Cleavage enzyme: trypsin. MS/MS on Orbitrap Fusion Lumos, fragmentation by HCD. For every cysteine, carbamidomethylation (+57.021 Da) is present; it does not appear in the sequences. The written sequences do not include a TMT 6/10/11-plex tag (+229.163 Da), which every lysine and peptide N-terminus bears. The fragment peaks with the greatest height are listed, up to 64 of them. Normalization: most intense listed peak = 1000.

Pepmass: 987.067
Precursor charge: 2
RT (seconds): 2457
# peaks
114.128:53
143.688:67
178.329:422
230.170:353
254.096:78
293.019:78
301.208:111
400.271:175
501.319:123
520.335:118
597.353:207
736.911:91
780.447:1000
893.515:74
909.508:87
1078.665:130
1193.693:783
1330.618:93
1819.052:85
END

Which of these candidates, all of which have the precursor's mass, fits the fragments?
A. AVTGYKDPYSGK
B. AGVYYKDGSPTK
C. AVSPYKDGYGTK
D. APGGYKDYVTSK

(A)

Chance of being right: 99%
Interpreted peaks: 780.447 (y5); 1193.693 (b7); 230.170 (tag ion); 597.353 (b7²⁺); 400.271 (b2); 1078.665 (b6); 501.319 (b3); 520.335 (y3); 301.208 (b1); 736.911 (y9²⁺)